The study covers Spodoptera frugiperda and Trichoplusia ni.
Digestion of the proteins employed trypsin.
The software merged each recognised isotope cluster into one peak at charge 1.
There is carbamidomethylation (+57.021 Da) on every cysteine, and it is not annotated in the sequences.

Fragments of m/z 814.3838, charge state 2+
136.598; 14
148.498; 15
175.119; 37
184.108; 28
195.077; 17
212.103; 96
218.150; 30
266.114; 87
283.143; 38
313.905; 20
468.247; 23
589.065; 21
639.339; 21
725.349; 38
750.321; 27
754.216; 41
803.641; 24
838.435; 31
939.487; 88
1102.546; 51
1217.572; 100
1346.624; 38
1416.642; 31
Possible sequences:
1) NPAQDYTIEQSYAK (prob. 0.99)
Chemical formula: C71H106N18O26
Precursor error: +0.3 ppm
Order not fixed by the main ion series: N1-P2, E9-Q10, S11-Y12, A13-K14
Peak identities: y10 at 1217.572, b2 at 212.103, y8 at 939.487, b3-NH3 at 266.114, y9 at 1102.546, y6 at 725.349, b3 at 283.143, y7 at 838.435, y2 at 218.150, a2 at 184.108, y4 at 468.247, b2-NH3 at 195.077